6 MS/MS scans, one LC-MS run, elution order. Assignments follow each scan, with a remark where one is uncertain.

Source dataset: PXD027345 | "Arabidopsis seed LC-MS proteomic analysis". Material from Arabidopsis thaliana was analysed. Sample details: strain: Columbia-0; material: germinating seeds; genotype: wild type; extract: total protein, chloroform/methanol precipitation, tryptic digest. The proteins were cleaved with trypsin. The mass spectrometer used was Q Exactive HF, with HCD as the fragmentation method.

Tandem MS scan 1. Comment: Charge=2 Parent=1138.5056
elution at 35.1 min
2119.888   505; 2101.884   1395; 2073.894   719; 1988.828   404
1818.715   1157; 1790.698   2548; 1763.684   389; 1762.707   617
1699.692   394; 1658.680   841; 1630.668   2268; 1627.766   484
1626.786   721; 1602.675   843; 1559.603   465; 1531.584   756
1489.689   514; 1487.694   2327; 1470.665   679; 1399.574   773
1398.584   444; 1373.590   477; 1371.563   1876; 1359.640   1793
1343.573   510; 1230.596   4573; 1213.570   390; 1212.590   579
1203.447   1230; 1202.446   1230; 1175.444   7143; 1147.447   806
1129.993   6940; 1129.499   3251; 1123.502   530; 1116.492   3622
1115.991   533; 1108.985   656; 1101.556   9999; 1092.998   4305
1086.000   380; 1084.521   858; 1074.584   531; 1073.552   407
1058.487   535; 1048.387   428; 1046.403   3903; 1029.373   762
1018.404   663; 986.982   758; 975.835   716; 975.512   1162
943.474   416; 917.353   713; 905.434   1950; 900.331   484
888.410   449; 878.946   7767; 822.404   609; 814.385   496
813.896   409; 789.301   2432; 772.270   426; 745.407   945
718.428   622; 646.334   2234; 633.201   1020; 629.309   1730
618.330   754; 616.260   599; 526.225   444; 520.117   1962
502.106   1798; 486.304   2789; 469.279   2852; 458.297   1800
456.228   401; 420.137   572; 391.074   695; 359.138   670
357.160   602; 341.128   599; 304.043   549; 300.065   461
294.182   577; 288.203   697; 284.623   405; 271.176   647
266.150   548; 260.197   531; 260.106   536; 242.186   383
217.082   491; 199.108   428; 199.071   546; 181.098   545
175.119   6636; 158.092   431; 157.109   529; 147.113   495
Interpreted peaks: 175.119 = y1; 288.203 = y2; 486.304 = y4; 646.334 = y5; 745.407 = y6; 905.434 = y7; 1101.556 = y9; 1230.596 = y10; 1359.640 = y11; 1487.694 = y12; 822.404 = y13^2+; 878.946 = y14^2+; 943.474 = y15^2+; 986.982 = y16^2+; 304.043 = b2; 391.074 = b3; 520.117 = b4; 633.201 = b5; 789.301 = b6; 917.353 = b7; 1046.403 = b8; 1175.444 = b9; 1371.563 = b11; 1630.668 = b13; 1790.698 = b14; 2101.884 = b17; 157.109 = y1-H2O; 158.092 = y1-NH3; 271.176 = y2-NH3; 469.279 = y4-NH3; 629.309 = y5-NH3; 888.410 = y7-NH3; 1084.521 = y9-NH3; 1212.590 = y10-H2O; 1213.570 = y10-NH3; 1470.665 = y12-NH3; 1626.786 = y13-NH3; 813.896 = y13-NH3^2+; 1058.487 = y17-NH3^2+; 502.106 = b4-H2O; 772.270 = b6-NH3; 900.331 = b7-NH3; 1029.373 = b8-NH3; 1018.404 = a8; 1147.447 = a9; 1343.573 = a11; 1602.675 = a13; 1762.707 = a14; 2073.894 = a17; 1129.499 = precursor-H2O^2+; 1129.993 = precursor-NH3^2+; 181.098 = PT-H2O internal; 199.071 = SE-H2O internal; 199.108 = PT internal; 217.082 = SE internal; 260.106 = VC(cam) internal; 341.128 = C(cam)PT-H2O internal; 357.160 = PVC(cam) internal; 359.138 = C(cam)PT internal; 420.137 = C(cam)VC(cam) internal; 456.228 = PVC(cam)V internal; 616.260 = PVC(cam)VC(cam) internal
ID: C(pyrocam)C(cam)SELRQEEPVC(cam)VC(cam)PTLR - fairly high, 90%
Matched intensity: 77%
Stretches of unproven order: C1-C2, P10-V11, P15-T16

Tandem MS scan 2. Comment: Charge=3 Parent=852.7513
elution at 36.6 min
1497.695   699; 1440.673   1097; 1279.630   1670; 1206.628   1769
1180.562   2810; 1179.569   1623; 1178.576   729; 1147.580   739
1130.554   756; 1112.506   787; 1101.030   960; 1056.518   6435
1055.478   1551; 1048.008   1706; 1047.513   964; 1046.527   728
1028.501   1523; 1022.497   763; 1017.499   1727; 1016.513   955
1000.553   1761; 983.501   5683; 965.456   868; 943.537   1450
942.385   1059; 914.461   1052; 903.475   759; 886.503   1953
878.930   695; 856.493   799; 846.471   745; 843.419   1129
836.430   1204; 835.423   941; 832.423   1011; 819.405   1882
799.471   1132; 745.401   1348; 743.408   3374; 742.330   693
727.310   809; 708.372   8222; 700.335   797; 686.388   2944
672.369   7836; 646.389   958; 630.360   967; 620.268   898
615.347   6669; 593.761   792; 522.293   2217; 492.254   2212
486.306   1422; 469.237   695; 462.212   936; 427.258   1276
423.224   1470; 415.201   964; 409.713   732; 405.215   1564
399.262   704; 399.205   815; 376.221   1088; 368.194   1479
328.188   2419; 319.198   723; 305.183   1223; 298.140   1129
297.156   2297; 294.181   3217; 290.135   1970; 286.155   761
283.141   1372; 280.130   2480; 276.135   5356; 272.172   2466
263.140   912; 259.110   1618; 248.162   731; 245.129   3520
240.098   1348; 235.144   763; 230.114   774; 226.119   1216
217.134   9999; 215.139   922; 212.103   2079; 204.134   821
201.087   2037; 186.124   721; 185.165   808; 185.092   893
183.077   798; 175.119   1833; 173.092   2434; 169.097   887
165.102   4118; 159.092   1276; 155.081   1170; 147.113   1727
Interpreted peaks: 147.113 = y1; 248.162 = y2; 319.198 = y3; 615.347 = y6; 686.388 = y7; 799.471 = y8; 886.503 = y9; 1000.553 = y10; 835.423 = y15^2+; 1056.518 = y19^2+; 1178.576 = y21^2+; 201.087 = b2; 298.140 = b3; 1055.478 = b19^2+; 983.501 = y10-NH3; 492.254 = y10-NH3^2+; 1047.513 = y19-H2O^2+; 1048.008 = y19-NH3^2+; 183.077 = b2-H2O; 280.130 = b3-H2O; 173.092 = a2; 283.141 = PNA internal; 297.156 = PAQ internal; 368.194 = APAQ internal; 469.237 = PAQAT internal
ID: EAPFPNAC(cam)H(cam)FSQINSLAPAQATK - medium, 65% / another sequence or form - very low, 35%

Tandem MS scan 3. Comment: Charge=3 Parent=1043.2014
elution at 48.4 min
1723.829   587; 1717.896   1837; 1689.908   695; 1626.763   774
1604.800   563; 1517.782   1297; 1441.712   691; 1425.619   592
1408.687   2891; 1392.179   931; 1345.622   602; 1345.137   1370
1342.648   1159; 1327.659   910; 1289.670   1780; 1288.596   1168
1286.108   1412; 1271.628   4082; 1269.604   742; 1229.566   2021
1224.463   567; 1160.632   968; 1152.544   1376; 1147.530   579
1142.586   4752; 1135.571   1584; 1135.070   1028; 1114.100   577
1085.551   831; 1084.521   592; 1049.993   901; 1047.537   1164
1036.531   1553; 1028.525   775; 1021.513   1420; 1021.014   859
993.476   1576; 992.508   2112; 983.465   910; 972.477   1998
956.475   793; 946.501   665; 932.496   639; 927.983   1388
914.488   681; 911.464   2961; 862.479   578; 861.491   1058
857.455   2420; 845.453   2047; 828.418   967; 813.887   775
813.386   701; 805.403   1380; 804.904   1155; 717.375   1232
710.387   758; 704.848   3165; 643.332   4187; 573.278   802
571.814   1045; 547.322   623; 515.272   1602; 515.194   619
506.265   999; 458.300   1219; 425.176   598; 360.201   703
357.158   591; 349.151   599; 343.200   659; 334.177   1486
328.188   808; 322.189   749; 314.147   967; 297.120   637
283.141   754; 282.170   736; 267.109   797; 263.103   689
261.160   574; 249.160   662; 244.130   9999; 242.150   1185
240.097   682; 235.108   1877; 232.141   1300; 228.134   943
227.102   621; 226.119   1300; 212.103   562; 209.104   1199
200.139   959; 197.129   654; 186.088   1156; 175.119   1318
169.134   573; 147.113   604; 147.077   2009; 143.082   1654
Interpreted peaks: 175.119 = y1; 547.322 = y5; 710.387 = y6; 857.455 = y7; 972.477 = y8; 1085.551 = y9; 1142.586 = y10; 1271.628 = y11; 1408.687 = y12; 704.848 = y12^2+; 804.904 = y14^2+; 1723.829 = y15; 845.453 = b8; 946.501 = b9; 1047.537 = b10; 1160.632 = b11; 1289.670 = b12; 1517.782 = b14; 1604.800 = b15; 1717.896 = b16; 927.983 = b17^2+; 992.508 = b18^2+; 1021.014 = b19^2+; 1135.070 = b21^2+; 828.418 = b8-NH3; 515.272 = b10-H2O^2+; 571.814 = b11-H2O^2+; 1689.908 = a16; 1036.531 = precursor-H2O^3+; 805.403 = y14^2+ iso1; 1021.513 = b19^2+ iso1; 1135.571 = b21^2+ iso1
ID: RTLSSTAQTTIEIDSLHEGIDFYATISR isolated at M+2 - high, 99%
Molecular formula: C135H217N37O48
Matched intensity: 40%
Stretches of unproven order: R1-Q8, A24-S27

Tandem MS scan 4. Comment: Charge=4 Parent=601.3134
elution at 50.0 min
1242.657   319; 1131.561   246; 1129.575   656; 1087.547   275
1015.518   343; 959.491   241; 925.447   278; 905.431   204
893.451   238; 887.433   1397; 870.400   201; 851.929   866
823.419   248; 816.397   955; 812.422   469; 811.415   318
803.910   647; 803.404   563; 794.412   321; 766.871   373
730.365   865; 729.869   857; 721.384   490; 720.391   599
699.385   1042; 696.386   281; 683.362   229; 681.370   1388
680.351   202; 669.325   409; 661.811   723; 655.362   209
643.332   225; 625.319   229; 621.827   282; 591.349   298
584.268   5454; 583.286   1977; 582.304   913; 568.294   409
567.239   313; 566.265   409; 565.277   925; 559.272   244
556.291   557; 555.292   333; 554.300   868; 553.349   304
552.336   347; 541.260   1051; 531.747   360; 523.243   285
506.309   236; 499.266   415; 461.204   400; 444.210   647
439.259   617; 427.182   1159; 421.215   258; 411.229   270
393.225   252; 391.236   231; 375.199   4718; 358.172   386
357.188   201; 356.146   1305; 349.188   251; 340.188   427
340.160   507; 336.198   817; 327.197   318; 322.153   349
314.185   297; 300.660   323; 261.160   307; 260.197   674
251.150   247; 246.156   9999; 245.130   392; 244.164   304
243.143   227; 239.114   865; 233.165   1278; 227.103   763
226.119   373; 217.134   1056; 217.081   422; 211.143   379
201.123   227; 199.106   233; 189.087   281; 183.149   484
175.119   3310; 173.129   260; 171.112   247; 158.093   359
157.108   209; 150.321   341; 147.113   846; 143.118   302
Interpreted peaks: 147.113 = y1; 260.197 = y2; 391.236 = y3; 554.300 = y4; 669.325 = y5; 816.397 = y6; 887.433 = y7; 1015.518 = y8; 1129.575 = y9; 1242.657 = y10; 621.827 = y10^2+; 729.869 = y12^2+; 803.404 = y13^2+; 851.929 = y14^2+; 568.294 = y14^3+; 261.160 = b2; 499.266 = b4; 300.660 = b5^2+; 699.385 = b6; 870.400 = y7-NH3; 556.291 = y9-H2O^2+; 582.304 = b5-H2O; 681.370 = b6-H2O; 233.165 = a2; 314.185 = NKA internal; 322.153 = THT-H2O internal; 340.160 = THT internal; 444.210 = SEIN internal; 461.204 = PFSE internal; 730.365 = y12^2+ iso1; 803.910 = y13^2+ iso1
ID: FITHTVPFSEINKAFDYMLK isolated at M+1 - high, 99%
Molecular formula: C114H169N25O30S
Matched intensity: 28%
Stretches of unproven order: F1-I2, T3-H4, S9-E10

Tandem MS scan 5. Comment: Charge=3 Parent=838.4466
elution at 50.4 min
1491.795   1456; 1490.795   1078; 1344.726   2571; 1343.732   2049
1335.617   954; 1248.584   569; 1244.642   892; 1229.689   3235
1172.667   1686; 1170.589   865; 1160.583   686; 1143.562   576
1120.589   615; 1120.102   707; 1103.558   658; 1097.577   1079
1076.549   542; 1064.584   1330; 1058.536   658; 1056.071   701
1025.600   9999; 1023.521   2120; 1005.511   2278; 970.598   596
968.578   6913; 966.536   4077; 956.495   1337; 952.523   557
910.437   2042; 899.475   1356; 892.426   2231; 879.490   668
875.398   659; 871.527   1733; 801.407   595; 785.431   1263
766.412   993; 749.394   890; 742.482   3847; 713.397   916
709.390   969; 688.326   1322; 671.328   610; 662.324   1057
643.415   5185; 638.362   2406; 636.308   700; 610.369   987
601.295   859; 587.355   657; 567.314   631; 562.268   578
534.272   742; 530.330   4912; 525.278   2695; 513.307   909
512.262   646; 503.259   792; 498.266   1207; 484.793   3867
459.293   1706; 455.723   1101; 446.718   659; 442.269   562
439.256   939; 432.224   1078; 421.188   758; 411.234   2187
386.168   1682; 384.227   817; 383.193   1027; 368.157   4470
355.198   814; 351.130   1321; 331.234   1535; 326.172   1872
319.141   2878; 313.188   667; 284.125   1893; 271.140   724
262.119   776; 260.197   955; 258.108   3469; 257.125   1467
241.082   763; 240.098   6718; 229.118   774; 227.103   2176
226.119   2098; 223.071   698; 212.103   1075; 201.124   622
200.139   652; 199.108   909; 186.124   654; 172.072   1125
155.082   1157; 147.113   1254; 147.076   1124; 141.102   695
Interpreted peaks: 147.113 = y1; 260.197 = y2; 331.234 = y3; 459.293 = y4; 530.330 = y5; 643.415 = y6; 742.482 = y7; 871.527 = y8; 968.578 = y9; 484.793 = y9^2+; 1025.600 = y10; 513.307 = y10^2+; 1172.667 = y11; 1229.689 = y12; 1343.732 = y13; 1490.795 = y14; 1064.584 = y19^2+; 258.108 = b2; 386.168 = b3; 910.437 = b7; 455.723 = b7^2+; 1023.521 = b8; 512.262 = b8^2+; 1170.589 = b9; 671.328 = b11^2+; 442.269 = y4-NH3; 1056.071 = y19-NH3^2+; 1120.102 = y20-NH3^2+; 240.098 = b2-H2O; 241.082 = b2-NH3; 368.157 = b3-H2O; 892.426 = b7-H2O; 446.718 = b7-H2O^2+; 1005.511 = b8-H2O; 503.259 = b8-H2O^2+; 662.324 = b11-H2O^2+; 155.082 = GP internal; 172.072 = NG internal; 199.108 = PE-CO internal; 201.124 = EV-CO internal; 226.119 = QP internal; 227.103 = PE internal; 229.118 = EV internal; 257.125 = QQ internal; 262.119 = FN internal; 271.140 = AQA internal; 284.125 = GPE internal; 313.188 = IAQ internal; 319.141 = FNG internal; 326.172 = PEV internal; 383.193 = GPEV internal; 384.227 = IAQA internal; 411.234 = PQK(cam) internal; 432.224 = IFNG internal; 439.256 = PEVI internal; 525.278 = PQK(cam)N internal; 638.362 = PQK(cam)NI internal; 785.431 = PQK(cam)NIF internal; 1344.726 = y13 iso1; 1491.795 = y14 iso1
ID: EQQPQK(cam)NIFNGFGPEVIAQALK - medium, 70% / another sequence or form - very low, 30%

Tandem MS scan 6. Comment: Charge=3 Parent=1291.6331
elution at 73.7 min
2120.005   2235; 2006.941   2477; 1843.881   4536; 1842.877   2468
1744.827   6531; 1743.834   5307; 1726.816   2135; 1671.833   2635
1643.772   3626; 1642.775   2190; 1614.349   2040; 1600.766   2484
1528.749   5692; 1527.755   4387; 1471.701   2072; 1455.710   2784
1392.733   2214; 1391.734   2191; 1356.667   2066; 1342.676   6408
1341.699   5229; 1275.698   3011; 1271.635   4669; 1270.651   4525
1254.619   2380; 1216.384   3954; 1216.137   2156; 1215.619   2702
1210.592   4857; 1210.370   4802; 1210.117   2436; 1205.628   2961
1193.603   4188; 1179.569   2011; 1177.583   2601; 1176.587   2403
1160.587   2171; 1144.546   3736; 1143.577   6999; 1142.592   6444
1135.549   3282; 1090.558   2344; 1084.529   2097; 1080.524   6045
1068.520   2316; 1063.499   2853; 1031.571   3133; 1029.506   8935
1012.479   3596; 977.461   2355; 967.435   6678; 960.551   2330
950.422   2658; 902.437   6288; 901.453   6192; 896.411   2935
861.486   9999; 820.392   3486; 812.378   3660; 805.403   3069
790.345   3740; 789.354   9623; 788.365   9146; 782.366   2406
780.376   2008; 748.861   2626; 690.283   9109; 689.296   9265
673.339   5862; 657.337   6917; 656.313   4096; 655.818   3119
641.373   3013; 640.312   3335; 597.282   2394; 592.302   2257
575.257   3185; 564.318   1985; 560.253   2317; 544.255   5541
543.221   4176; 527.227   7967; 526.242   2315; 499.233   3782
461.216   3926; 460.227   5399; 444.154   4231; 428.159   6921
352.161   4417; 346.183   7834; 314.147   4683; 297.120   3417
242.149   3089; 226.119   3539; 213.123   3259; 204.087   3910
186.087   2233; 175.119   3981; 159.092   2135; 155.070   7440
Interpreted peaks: 175.119 = y1; 346.183 = y3; 460.227 = y4; 575.257 = y5; 689.296 = y6; 788.365 = y7; 901.453 = y8; 1029.506 = y9; 1142.592 = y10; 1271.635 = y11; 1342.676 = y12; 1471.701 = y13; 1528.749 = y14; 1643.772 = y15; 1744.827 = y16; 1843.881 = y17; 2006.941 = y18; 2120.005 = y19; 1210.592 = y33^3+; 314.147 = b3; 560.253 = b5; 673.339 = b6; 1084.529 = b9; 1012.479 = y9-NH3; 1254.619 = y11-NH3; 1726.816 = y16-H2O; 1143.577 = y21-H2O^2+; 297.120 = b3-NH3; 444.154 = b4-NH3; 543.221 = b5-NH3; 656.313 = b6-NH3; 526.242 = PQWN internal; 597.282 = PQWNA internal; 159.092 = imm(W)
ID: QNAM(ox)VLPQWNANANAILYVTDGEAQ(deam)IQIVNDNGNR isolated at M+1 - low, 55% / QNAMVLPQW(ox)N(deam)ANANAILYVTDGEAQ(deam)IQIVNDNGNR - very low, 15% / QNAMVLP(ox)QWN(deam)ANANAILYVTDGEAQ(deam)IQIVNDNGNR - very low, 5% / another sequence or form - very low, 25%